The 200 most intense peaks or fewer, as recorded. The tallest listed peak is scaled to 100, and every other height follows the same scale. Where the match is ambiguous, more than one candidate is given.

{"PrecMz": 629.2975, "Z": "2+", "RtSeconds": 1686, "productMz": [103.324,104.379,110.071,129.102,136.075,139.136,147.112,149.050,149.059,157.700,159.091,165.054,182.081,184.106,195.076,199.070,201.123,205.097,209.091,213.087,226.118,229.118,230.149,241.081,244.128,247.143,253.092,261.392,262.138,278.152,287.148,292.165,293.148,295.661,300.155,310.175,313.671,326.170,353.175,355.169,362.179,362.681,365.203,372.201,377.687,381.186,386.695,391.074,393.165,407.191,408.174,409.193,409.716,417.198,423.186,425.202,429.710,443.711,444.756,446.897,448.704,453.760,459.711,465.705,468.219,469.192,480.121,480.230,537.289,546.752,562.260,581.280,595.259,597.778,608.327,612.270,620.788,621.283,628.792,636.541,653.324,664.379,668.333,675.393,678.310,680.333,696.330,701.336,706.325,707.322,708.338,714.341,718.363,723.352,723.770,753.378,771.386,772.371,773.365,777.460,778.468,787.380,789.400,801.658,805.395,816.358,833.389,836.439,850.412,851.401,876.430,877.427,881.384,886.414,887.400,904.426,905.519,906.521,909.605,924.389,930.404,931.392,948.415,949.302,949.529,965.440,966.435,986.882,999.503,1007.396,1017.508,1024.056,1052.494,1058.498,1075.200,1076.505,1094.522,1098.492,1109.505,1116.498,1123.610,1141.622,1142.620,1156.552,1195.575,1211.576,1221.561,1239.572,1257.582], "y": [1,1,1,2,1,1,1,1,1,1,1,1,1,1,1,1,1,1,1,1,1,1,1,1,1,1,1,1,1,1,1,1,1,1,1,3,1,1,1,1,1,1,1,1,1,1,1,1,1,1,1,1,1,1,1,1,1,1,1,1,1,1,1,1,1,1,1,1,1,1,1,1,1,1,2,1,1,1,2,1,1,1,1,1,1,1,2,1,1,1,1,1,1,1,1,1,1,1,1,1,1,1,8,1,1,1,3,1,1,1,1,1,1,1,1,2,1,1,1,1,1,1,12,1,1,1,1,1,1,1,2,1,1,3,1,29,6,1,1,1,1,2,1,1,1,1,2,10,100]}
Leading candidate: [Gln->pyro-Glu]-QELDARHDKY, 99%
Mods: cyclisation to pyroglutamate on the N-terminus | Formula: C54H80N16O19 | Theoretical neutral mass: 1256.5786 Da | Matched intensity: 80% | Cleavages seen: 8 of 9 | Protein match: Translin-associated protein X (TSNAX, Q99598) | Precursor neutral mass: 1256.580 Da | Stretches of unproven order: Q1-E2
Fragment ions:
m/z 182.081: y1
m/z 310.175: y2
m/z 425.202: y3
m/z 562.260: y4
m/z 718.363: y5
m/z 789.400: y6
m/z 904.426: y7
m/z 1017.508: y8
m/z 241.081: b2
m/z 469.192: b4
m/z 696.330: b6
m/z 833.389: b7
m/z 417.198: b7^2
m/z 948.415: b8
m/z 1076.505: b9
m/z 292.165: y2-H2O
m/z 293.148: y2-NH3
m/z 407.191: y3-H2O
m/z 408.174: y3-NH3
m/z 701.336: y5-NH3
m/z 771.386: y6-H2O
m/z 772.371: y6-NH3
m/z 886.414: y7-H2O
m/z 887.400: y7-NH3
m/z 443.711: y7-H2O^2
m/z 999.503: y8-H2O
m/z 816.358: b7-NH3
m/z 930.404: b8-H2O
m/z 931.392: b8-NH3
m/z 465.705: b8-H2O^2
m/z 1058.498: b9-H2O
m/z 213.087: a2
m/z 326.170: a3
m/z 668.333: a6
m/z 805.395: a7
m/z 620.788: precursor-NH3^2
m/z 1257.582: precursor
m/z 300.155: internal LDA
m/z 365.203: internal ARH
m/z 381.186: internal HDK
m/z 409.193: internal RHD
m/z 480.230: internal DARH
m/z 537.289: internal RHDK
m/z 110.071: imm. H
m/z 136.075: imm. Y

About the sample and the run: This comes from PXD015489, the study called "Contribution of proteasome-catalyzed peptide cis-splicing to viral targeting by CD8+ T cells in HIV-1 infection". Taxon: Homo sapiens. Conditions of this sample: strain: C8166; material: T cell line cells; treatment: HIV-1 IIIB infection; extract: HLA class I-bound peptides (W6/32 immunoprecipitation). No protease was added before measurement. Note that the instrument was Orbitrap Fusion Lumos.